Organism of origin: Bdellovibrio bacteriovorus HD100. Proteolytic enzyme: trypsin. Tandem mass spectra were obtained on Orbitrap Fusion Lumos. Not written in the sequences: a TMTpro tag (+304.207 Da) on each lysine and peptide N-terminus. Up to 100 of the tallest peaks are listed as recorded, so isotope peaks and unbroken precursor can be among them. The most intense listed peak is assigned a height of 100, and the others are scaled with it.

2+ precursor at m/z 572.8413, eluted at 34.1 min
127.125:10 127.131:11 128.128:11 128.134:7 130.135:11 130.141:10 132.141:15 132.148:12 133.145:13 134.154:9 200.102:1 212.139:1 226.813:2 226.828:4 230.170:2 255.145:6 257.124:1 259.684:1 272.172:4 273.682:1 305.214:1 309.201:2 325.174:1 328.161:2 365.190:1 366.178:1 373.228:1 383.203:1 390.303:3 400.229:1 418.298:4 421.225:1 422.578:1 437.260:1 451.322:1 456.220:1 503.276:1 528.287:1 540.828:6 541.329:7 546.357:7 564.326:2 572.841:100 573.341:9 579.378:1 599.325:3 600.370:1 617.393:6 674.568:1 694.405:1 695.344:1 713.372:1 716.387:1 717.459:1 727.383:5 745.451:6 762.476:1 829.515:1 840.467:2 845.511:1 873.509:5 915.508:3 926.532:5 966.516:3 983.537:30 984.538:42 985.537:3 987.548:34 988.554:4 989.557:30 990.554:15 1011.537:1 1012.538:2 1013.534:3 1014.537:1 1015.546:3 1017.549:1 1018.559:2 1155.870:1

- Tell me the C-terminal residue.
  R, that is, arginine.

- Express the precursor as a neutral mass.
  Using (m/z − 1.00728) × 2, the mass is 1143.668 Da.

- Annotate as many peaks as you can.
  272.172 (y2+ +PR), 400.229 (y3+ +Q), 528.287 (y4+ +Q), 599.325 (y5+ +A), 727.383 (y6+ +Q), 418.298 (b1+ +L), 546.357 (b2+ +Q), 617.393 (b3+ +A), 745.451 (b4+ +Q), 873.509 (b5+ +Q), 255.145 (y2-NH3+), 383.203 (y3-NH3+), 600.370 (b3-NH3+), 390.303 (a1+), 717.459 (a4+), 845.511 (a5+), 564.326 (precursor-NH3++), 572.841 (precursor++), 328.161 (int QAQ), 456.220 (int QAQQ), 305.214 (cleaved tag), 127.125 (reporter ion), 127.131 (reporter ion), 128.128 (reporter ion), 128.134 (reporter ion), 130.135 (reporter ion), 130.141 (reporter ion), 132.141 (reporter ion), 132.148 (reporter ion), 133.145 (reporter ion), 134.154 (reporter ion), 573.341 (precursor++ isotope)

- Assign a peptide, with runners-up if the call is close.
  LQAQQPR - 99%